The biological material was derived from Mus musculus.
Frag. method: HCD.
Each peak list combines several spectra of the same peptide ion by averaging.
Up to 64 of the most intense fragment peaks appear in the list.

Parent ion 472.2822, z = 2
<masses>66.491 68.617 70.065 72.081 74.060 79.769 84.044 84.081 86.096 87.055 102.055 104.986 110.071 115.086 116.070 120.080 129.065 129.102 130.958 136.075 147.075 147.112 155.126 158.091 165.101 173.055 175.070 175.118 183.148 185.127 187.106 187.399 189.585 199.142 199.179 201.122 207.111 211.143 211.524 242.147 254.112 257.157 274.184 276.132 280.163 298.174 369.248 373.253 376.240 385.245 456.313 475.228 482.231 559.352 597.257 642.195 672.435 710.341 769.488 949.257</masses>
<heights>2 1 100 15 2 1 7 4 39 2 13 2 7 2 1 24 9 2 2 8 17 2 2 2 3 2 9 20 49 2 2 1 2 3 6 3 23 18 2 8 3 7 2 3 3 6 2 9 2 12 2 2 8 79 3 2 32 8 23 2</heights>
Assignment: SSPLSVVVR (99%)
Calculated monoisotopic mass: 942.5498 Da
Share of listed intensity explained: 73%
Protein: Sialoadhesin (Siglec1, Q62230)
Order not fixed by the main ion series: S5-V6
Ions assigned: 70.065: imm P, 72.081: imm V, 86.096: imm L/I, 147.075: a2, 158.091: y1-NH3, 175.070: b2, 175.118: y1, 183.148: internal PL-CO, 187.106: internal SV, 199.142: internal VV, 201.122: internal LS, 211.143: internal PL, 254.112: b3-H2O, 257.157: y2-NH3, 274.184: y2, 280.163: internal SPL-H2O, 298.174: internal SPL, 373.253: y3, 376.240: y7-H2O 2+, 385.245: y7 2+, 559.352: y5, 672.435: y6, 769.488: y7